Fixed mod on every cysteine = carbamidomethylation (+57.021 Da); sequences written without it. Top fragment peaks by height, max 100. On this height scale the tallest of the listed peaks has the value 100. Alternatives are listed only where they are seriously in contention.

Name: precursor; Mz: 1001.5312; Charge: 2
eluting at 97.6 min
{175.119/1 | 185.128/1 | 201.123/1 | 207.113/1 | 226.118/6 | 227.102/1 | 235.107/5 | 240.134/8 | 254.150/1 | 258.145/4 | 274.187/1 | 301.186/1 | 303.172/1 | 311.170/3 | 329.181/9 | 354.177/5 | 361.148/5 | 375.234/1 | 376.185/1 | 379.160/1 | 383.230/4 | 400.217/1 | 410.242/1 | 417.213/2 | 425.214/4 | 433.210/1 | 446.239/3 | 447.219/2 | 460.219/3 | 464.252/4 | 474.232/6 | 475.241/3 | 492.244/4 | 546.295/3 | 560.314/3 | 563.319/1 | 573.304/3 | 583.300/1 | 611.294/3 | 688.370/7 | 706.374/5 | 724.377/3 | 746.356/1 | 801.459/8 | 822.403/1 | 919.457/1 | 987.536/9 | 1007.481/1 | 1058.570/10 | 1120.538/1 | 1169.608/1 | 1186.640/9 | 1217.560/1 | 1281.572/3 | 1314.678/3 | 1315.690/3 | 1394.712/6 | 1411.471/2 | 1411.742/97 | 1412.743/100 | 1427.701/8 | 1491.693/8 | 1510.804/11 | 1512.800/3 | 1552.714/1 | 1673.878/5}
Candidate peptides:
* GSIAYVPQQAWIQNATVR (almost certain)
Modified residues: none
Chemical formula: C90H140N26O26
Calculated monoisotopic mass: 2001.0432 Da
Precursor error: +2.3 ppm
Share of listed intensity explained: 83%
Cleavages seen: 14 of 17
Precursor neutral mass: 2001.048 Da
Residues the ladder does not order: G1-I3, N14-A15
Fragment assignments: 175.119 (y1); 185.128 (int(IA)); 201.123 (int(SI)); 207.113 (int(AY-CO)); 226.118 (int(PQ)); 235.107 (int(AY)); 240.134 (b3-H2O); 258.145 (b3); 274.187 (y2); 301.186 (a4); 311.170 (b4-H2O); 329.181 (b4); 354.177 (int(PQQ)); 375.234 (y3); 425.214 (int(PQQA)); 464.252 (a5); 474.232 (b5-H2O); 492.244 (b5); 560.314 (y5); 573.304 (b6-H2O); 611.294 (int(PQQAW)); 688.370 (b7); 706.374 (y12(2+)); 724.377 (int(PQQAWI)); 801.459 (y7); 987.536 (y8); 1058.570 (y9); 1169.608 (y10-NH3); 1186.640 (y10); 1314.678 (b12); 1315.690 (b12 13C); 1394.712 (y12-NH3); 1411.742 (y12); 1412.743 (y12 13C); 1510.804 (y13); 1673.878 (y14)

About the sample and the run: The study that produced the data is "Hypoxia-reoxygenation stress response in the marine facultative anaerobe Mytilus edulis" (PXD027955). The origin of the sample is Mytilus edulis. Recorded for this sample: material: digestive gland mitochondria; extract: phosphoprotein enrichment; treatment: hypoxia-reoxygenation (10 min anoxia, 15 min reoxygenation). The digestion used trypsin. The mass spectrometer was Q Exactive.